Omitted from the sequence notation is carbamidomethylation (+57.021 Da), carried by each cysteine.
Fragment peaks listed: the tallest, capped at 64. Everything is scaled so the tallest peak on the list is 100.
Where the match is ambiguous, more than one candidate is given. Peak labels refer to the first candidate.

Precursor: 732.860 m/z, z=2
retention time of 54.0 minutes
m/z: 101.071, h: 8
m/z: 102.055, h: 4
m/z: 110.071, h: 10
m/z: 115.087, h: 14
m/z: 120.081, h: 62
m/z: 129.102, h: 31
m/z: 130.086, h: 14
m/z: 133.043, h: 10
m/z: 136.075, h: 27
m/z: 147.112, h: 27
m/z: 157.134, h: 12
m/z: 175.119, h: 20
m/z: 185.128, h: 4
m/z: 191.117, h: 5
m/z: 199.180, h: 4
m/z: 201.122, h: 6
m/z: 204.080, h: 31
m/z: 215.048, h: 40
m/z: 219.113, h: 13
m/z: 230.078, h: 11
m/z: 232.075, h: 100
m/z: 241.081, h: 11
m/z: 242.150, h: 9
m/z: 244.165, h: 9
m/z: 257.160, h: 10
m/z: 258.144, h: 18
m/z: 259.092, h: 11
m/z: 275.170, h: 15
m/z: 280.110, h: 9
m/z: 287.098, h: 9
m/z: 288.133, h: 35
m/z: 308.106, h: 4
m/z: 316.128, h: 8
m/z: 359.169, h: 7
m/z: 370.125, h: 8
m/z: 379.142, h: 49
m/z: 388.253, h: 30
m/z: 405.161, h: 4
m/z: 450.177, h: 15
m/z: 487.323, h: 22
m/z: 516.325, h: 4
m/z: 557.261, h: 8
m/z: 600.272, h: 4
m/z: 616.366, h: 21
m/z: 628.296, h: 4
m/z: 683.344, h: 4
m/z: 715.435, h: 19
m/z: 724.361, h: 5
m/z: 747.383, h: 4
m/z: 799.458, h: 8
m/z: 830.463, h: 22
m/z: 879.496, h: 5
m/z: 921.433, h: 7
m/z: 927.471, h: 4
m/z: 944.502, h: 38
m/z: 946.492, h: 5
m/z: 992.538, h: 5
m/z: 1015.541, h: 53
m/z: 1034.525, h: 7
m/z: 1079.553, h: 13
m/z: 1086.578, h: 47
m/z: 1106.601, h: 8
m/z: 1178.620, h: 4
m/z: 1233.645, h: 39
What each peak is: 147.112 = y1 +K, 275.170 = y2 +Q, 388.253 = y3 +L, 487.323 = y4 +V, 616.366 = y5 +E, 715.435 = y6 +V, 830.463 = y7 +D, 944.502 = y8 +N, 1015.541 = y9 +A, 1086.578 = y10 +A, 1233.645 = y11 +F, 232.075 = b2 +AC, 379.142 = b3 +F, 450.177 = b4 +A, 129.102 = y1-H2O, 130.086 = y1-NH3, 257.160 = y2-H2O, 258.144 = y2-NH3, 927.471 = y8-NH3, 204.080 = a2, 191.117 = internal FA-CO, 219.113 = internal FA, 230.078 = internal ND, 242.150 = internal LQ, 280.110 = internal CF-CO, 308.106 = internal CF, 101.071 = immonium Q, 102.055 = immonium E, 120.081 = immonium F, 133.043 = immonium C(cam)
Ranked matches: {"ACFAANDVEVLQK": 0.99}
Molecular formula: C63H101N17O21S
Calculated mass: 1463.7079 Da
Bonds covered: 11 of 12
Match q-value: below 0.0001
Protein match: Menorin-like domain-containing protein (100115541, A0A7M7ILL9)
Residues: 222-234
Neutral mass: 1463.705 Da

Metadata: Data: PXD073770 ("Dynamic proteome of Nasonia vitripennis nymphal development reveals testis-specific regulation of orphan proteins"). Taxon: Nasonia vitripennis. Tissues crushed in liquid nitrogen, lysed in PBS with 0.1% SDS and protease inhibitors; 15 µg short-run SDS-PAGE, single band in-gel reduced, alkylated, trypsin-digested; label-free nanoLC-MS/MS on Q Exactive HF. The peptides result from digestion with trypsin. Instrument used: Q Exactive HF.